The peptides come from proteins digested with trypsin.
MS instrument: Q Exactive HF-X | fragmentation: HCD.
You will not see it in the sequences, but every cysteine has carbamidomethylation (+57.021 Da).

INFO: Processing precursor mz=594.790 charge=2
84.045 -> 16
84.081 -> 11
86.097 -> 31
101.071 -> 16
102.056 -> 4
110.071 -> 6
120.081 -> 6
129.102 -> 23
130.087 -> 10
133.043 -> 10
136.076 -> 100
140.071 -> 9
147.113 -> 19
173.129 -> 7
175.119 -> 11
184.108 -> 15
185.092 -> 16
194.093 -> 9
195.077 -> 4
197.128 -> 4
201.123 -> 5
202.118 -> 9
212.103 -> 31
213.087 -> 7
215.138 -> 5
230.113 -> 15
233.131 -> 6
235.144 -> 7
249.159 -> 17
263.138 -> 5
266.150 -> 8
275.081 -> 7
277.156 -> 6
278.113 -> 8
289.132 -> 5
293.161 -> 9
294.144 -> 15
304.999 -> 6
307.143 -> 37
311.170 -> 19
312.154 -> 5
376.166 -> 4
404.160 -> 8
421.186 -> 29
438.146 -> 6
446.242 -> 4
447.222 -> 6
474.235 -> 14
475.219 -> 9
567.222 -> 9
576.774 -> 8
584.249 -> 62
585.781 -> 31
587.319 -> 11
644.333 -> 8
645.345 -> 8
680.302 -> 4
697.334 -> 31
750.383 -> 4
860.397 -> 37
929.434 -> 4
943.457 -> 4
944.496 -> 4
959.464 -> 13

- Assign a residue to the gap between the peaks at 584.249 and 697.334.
  Delta = 113.085; match: leucine or isoleucine (L/I) (residue mass 113.084).

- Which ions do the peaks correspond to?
  147.113 y1 +K | 307.143 y2 +C | 421.186 y3 +N | 584.249 y4 +Y | 697.334 y5 +I | 860.397 y6 +Y | 959.464 y7 +V | 230.113 b2 +QT | 129.102 y1-H2O | 130.087 y1-NH3 | 289.132 y2-H2O | 404.160 y3-NH3 | 567.222 y4-NH3 | 680.302 y5-NH3 | 212.103 b2-H2O | 213.087 b2-NH3 | 311.170 b3-H2O | 312.154 b3-NH3 | 474.235 b4-H2O | 475.219 b4-NH3 | 587.319 b5-H2O | 750.383 b6-H2O | 101.071 a1 | 202.118 a2 | 585.781 parent-H2O^2 | 173.129 int TV-CO | 201.123 int TV | 235.144 int VY-CO | 249.159 int YI-CO | 263.138 int VY | 275.081 int NC | 277.156 int YI | 278.113 int YN | 438.146 int YNC | 84.045 immonium Q-NH3 | 84.081 immonium K-NH3 | 86.097 immonium L/I | 133.043 immonium C(cam) | 136.076 immonium Y

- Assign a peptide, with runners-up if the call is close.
  QTVYIYNCK - 0.99